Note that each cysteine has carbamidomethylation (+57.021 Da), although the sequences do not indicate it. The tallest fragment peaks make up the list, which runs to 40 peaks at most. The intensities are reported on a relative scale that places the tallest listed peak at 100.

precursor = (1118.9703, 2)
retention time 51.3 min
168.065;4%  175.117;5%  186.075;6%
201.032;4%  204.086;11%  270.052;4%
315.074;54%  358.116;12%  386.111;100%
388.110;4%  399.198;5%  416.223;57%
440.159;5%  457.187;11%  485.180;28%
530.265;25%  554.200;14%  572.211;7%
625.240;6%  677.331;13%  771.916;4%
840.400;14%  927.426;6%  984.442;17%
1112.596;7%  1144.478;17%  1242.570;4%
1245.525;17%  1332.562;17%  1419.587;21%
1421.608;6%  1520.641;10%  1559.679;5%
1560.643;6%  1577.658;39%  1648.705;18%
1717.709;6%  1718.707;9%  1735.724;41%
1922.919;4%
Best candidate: CGNAVSAGTSSTCGSYFNPGSR
Match probability: 0.99
Modified residues: only the fixed ones
Formula: C89H137N29O35S2
Theoretical neutral mass: 2235.9273 Da
Precursor error: -0.6 ppm
Matched intensity: 83%
Cleavages seen: 15 of 21
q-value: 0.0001
Order not shown by the fragments: C1-V5, P19-S21
Interpreted peaks: 175.12 (y1), 315.07 (b3-NH3), 386.11 (b4-NH3), 399.20 (y4-NH3), 416.22 (y4), 485.18 (b5-NH3), 530.27 (y5), 572.21 (b6-NH3), 677.33 (y6), 840.40 (y7), 927.43 (y8), 984.44 (y9), 1144.48 (y10), 1245.53 (y11), 1332.56 (y12), 1419.59 (y13), 1520.64 (y14), 1560.64 (y15-NH3), 1577.66 (y15), 1648.71 (y16), 1717.71 (y17-H2O), 1718.71 (y17-NH3), 1735.72 (y17)

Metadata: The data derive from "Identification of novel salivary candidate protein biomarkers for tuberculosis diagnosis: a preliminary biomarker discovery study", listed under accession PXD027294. The sample originates from Homo sapiens. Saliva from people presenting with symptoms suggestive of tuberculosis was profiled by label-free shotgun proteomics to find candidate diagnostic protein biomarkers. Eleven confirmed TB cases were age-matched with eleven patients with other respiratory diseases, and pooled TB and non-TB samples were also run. Sample conditions: material: saliva. Protease: trypsin. Spectra were recorded on Q Exactive using HCD fragmentation.